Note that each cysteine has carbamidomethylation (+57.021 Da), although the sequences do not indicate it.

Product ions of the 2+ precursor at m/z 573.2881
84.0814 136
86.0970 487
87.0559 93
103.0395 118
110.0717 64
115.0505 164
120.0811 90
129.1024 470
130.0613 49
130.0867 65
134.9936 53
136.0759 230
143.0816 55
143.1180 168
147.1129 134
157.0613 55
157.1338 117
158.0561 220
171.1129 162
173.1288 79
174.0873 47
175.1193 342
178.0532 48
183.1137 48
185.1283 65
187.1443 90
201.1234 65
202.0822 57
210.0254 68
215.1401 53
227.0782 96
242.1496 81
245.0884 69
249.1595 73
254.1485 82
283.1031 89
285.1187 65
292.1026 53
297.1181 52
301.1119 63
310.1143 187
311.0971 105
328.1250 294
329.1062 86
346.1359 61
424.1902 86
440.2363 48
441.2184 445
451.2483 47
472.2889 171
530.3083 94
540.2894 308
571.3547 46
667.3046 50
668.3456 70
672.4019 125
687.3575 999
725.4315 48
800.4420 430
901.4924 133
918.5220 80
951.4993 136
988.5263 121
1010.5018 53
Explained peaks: 86.0970 (L/I immonium), 87.0559 (N immonium), 110.0717 (H immonium), 120.0811 (F immonium), 130.0613 (a1), 158.0561 (b1), 175.1193 (y1), 187.1443 (internal-TI-CO), 215.1401 (internal-TI), 227.0782 (b2-H2O), 245.0884 (b2), 328.1250 (b3-H2O), 329.1062 (b3-NH3), 346.1359 (b3), 424.1902 (y3-NH3), 441.2184 (y3), 451.2483 (y7++), 540.2894 (y4), 687.3575 (y5), 800.4420 (y6), 901.4924 (y7), 988.5263 (y8)
Best candidate: (carb)-NSTIFVHER (0.90)
Modified residues: carbamylation on the N-terminus
Formula: C49H76N16O16
Measured neutral mass: 1144.562 Da

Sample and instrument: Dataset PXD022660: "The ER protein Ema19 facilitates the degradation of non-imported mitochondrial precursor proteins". Species in the dataset: Chlamydomonas reinhardtii and Saccharomyces cerevisiae. Conditions of this sample: material: cell lysate; medium: full medium with 2% glucose; extract: GFP-Trap co-immunoprecipitation, on-bead tryptic digest. The proteins underwent trypsin digestion. MS instrument: Q Exactive HF. The peak lists were processed by MaxQuant, which moves fragments of known charge to their 1+ m/z.